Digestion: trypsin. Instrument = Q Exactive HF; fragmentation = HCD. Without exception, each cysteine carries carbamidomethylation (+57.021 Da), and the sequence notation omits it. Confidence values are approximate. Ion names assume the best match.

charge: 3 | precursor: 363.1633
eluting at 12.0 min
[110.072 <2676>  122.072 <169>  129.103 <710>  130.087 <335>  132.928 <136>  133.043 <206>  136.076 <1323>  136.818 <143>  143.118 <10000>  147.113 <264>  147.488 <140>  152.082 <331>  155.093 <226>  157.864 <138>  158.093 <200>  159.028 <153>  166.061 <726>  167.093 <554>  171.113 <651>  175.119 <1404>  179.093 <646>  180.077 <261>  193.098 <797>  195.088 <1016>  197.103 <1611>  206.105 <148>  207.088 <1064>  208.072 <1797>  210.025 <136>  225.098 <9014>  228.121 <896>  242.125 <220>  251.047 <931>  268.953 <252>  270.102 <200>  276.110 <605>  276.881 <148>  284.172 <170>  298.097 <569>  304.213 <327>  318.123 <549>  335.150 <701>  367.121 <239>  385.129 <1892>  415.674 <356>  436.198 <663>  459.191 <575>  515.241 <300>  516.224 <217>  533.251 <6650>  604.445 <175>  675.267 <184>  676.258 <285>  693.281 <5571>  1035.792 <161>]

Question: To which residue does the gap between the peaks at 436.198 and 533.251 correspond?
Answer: The residue mass of proline (P) is 97.053, which matches the gap of 97.053.

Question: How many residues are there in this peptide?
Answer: Its length is 9 residues.

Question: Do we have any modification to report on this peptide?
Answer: None.

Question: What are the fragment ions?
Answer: 175.119 is y1 +R, 335.150 is y2 +C, 436.198 is y3 +T, 533.251 is y4 +P, 693.281 is y5 +C, 415.674 is y6^2+ +H, 459.191 is y7^2+ +S, 171.113 is b2 +GI, 158.093 is y1-NH3, 318.123 is y2-NH3, 515.241 is y4-H2O, 516.224 is y4-NH3, 675.267 is y5-H2O, 676.258 is y5-NH3, 143.118 is a2, 197.103 is int. SH-CO, 207.088 is int. SH-H2O, 225.098 is int. SH, 270.102 is int. HC-CO, 298.097 is int. HC, 367.121 is int. SHC-H2O, 385.129 is int. SHC, 110.072 is H immonium, 133.043 is C(cam) immonium

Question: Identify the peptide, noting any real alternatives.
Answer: GISHCPTCR, very strong, 99%

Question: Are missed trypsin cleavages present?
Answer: No.

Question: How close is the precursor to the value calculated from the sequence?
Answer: The theoretical value, m/z 363.1639, yields a relative error of -1.7 ppm.